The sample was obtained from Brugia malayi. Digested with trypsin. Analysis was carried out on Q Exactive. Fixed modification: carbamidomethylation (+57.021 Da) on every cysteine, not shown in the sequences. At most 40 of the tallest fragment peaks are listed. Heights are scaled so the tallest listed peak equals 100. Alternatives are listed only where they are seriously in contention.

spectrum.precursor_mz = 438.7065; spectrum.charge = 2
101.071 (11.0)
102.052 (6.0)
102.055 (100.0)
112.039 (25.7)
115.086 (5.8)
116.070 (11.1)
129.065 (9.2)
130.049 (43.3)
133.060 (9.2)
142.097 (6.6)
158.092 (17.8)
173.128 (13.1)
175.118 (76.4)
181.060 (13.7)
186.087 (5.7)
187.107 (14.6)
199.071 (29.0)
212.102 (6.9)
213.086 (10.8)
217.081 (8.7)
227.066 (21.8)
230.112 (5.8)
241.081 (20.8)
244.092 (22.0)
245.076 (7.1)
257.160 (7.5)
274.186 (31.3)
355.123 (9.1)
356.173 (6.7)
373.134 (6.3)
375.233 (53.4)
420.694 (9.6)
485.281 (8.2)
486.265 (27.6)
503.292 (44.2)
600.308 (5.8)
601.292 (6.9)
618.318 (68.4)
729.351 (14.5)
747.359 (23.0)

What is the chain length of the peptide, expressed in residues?
Length: 7 residues.

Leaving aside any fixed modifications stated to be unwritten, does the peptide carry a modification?
Yes. Mods: acetylation on the N-terminus.

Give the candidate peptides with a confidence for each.
[Acetyl]-SEDQTVR (almost certain, 99%)

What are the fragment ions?
y1 175.118 | y2 274.186 | y3 375.233 | y4 503.292 | y5 618.318 | y6 747.359 | b1 130.049 | y1-NH3 158.092 | y2-NH3 257.160 | y4-H2O 485.281 | y4-NH3 486.265 | y5-H2O 600.308 | y5-NH3 601.292 | y6-H2O 729.351 | b2-H2O 241.081 | a1 102.055 | int. QT-H2O 212.102 | int. ED-CO 217.081 | int. ED-H2O 227.066 | int. QT 230.112 | int. DQ 244.092 | int. ED 245.076 | int. EDQ-H2O 355.123 | int. EDQ 373.134 | Q immonium 101.071

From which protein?
Large ribosomal subunit protein eL33 (bma-rpl-33.2, A0A0J9XS33), residues 2 to 8.